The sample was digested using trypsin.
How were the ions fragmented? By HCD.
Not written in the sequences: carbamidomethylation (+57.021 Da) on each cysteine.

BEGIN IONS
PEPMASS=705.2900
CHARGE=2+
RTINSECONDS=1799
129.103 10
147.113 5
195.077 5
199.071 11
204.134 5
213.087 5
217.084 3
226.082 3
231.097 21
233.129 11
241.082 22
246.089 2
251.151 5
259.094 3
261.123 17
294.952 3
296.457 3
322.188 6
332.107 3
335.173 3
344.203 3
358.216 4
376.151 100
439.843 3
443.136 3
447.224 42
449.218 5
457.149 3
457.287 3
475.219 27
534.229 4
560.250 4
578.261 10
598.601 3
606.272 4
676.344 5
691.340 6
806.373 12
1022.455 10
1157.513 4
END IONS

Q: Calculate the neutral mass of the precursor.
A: With 1.00728 as the proton mass, (m/z − 1.00728) × 2 = 1408.565 Da.

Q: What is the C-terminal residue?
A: Lysine (K)

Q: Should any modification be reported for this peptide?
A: No, nothing to report.

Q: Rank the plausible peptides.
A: EEESEDIENMGK (99%)

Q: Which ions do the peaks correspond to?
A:
ion	m/z
y1-18	129.103
y1	147.113
y2	204.134
a2	231.097
b2-18	241.082
b2	259.094
int SED	332.107
y3	335.173
y4	449.218
y5-18	560.250
y5	578.261
y6	691.340
y7	806.373
y9	1022.455

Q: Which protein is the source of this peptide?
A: Delayed-rectifier potassium channel regulatory subunit KCNS3 (KCNS3, Q9BQ31), residues 276 to 287.

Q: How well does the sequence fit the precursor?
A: Calc. m/z 705.2905, error -0.7 ppm.

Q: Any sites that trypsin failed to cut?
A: Missed cleavages: none.

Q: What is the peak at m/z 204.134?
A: The signal at m/z 204.134 corresponds to y2, namely the last 2 residues (GK), charge 1+.